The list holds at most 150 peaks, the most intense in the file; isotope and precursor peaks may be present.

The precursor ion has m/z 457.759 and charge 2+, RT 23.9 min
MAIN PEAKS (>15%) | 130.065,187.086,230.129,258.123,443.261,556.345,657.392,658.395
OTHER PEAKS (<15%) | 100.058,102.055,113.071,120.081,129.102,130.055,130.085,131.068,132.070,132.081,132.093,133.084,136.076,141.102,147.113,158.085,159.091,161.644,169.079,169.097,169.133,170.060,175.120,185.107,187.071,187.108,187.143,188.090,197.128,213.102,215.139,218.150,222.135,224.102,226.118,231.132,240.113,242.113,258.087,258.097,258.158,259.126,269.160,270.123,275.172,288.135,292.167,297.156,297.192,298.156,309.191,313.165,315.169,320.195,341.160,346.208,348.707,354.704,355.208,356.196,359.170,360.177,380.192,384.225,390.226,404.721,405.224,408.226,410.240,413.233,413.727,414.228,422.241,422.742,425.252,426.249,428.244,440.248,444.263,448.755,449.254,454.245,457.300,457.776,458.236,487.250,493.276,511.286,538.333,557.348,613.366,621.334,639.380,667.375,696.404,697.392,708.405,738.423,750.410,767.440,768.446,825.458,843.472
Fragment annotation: [(129.102, "y1-H2O"), (130.085, "y1-NH3"), (141.102, "int PA-CO"), (147.113, "y1"), (159.091, "immonium W"), (169.097, "int PA"), (187.143, "int TI-CO"), (197.128, "int TI-H2O"), (215.139, "int TI"), (218.150, "y2"), (222.135, "y5^2+"), (226.118, "int PAG"), (230.129, "a2"), (231.132, "a2 isotope"), (240.113, "b2-H2O"), (258.123, "b2"), (259.126, "b2 isotope"), (270.123, "int WT-H2O"), (275.172, "y3"), (288.135, "int WT"), (297.156, "int PAGA"), (320.195, "y7-H2O^2+"), (341.160, "b3-H2O"), (346.208, "y4"), (359.170, "b3"), (360.177, "b3 isotope"), (413.233, "y8-H2O^2+"), (413.727, "y8-NH3^2+"), (414.228, "y8-NH3^2+ isotope"), (422.241, "y8^2+"), (422.742, "y8^2+ isotope"), (443.261, "y5"), (444.263, "y5 isotope"), (448.755, "prec-H2O^2+"), (449.254, "prec-H2O^2+ isotope"), (454.245, "b4-H2O"), (556.345, "y6"), (557.348, "y6 isotope"), (639.380, "y7-H2O"), (657.392, "y7"), (658.395, "y7 isotope"), (825.458, "y8-H2O"), (843.472, "y8")]
Best candidate: AWTIPAGAK, probability 0.99
Mods: none
Chemical formula: C43H67N11O11
Bond coverage: 8 of 8
Protein match: Ribosome-binding ATPase YchF (ychF, B2UNH1)
Protein positions: 302-310
Protein's organism: Akkermansia muciniphila
Measured neutral mass: 913.503 Da
Residues whose order the peaks leave open: none

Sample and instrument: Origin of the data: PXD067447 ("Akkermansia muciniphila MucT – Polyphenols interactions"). The material is from Akkermansia muciniphila ATCC BAA-835. Conditions of this sample: strain: MucT (ATCC BAA-835); material: cells; medium: basal medium; treatment: vehicle control; time: 21 h. Peptides were produced with trypsin as the protease. How were the spectra acquired? On Orbitrap Exploris 480, using HCD.